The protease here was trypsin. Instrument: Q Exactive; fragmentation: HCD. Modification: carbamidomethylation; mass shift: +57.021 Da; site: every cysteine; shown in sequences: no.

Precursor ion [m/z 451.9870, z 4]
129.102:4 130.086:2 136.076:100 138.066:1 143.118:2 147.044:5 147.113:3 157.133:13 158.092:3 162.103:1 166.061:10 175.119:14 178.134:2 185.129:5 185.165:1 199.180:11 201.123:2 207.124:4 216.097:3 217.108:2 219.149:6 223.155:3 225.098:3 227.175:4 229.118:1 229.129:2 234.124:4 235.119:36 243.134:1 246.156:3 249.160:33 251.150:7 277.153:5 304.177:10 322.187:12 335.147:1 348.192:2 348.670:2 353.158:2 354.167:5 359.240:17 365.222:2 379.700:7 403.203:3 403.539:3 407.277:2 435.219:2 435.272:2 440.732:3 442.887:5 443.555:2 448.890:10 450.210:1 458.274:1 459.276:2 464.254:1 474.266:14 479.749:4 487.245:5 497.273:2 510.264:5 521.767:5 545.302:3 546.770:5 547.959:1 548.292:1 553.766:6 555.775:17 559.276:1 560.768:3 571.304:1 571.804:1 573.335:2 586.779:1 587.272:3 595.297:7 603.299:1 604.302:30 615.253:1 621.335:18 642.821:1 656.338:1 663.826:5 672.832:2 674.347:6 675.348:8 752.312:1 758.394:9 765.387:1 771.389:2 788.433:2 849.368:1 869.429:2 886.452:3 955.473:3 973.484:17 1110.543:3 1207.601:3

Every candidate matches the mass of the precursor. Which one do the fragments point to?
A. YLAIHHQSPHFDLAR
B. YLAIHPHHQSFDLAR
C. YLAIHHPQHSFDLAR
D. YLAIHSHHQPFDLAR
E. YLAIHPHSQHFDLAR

Chosen: E (YLAIHPHSQHFDLAR).

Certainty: confident, 99%
Ions assigned:
136.076,imm. Y
157.133,internal LA-28
158.092,y1-17
175.119,y1
185.129,internal LA
201.123,internal DL-28
207.124,internal HP-28
216.097,internal SQ
223.155,internal IH-28
225.098,internal HS
229.118,internal DL
229.129,y2-17
235.119,internal HP
246.156,y2
249.160,a2
251.150,internal IH
277.153,b2
322.187,internal AIH
335.147,internal HSQ-18
348.192,b3
353.158,internal HSQ
359.240,y3
379.700,y6(2+)
403.203,y10(3+)
403.539,y10(3+) M+1
435.219,y7-17(2+)
435.272,internal LAIH
448.890,y11(3+)
450.210,internal PHSQ
474.266,y4
487.245,y8(2+)
510.264,y13(3+)
546.770,y9-18(2+)
547.959,y14(3+)
548.292,y14(3+) M+1
555.775,y9(2+)
587.272,internal PHSQH
595.297,y10-18(2+)
604.302,y10(2+)
621.335,y5
663.826,y11-18(2+)
672.832,y11(2+)
758.394,y6
771.389,b13-18(2+)
869.429,y7-17
886.452,y7
955.473,y8-18
973.484,y8
1110.543,y9
1207.601,y10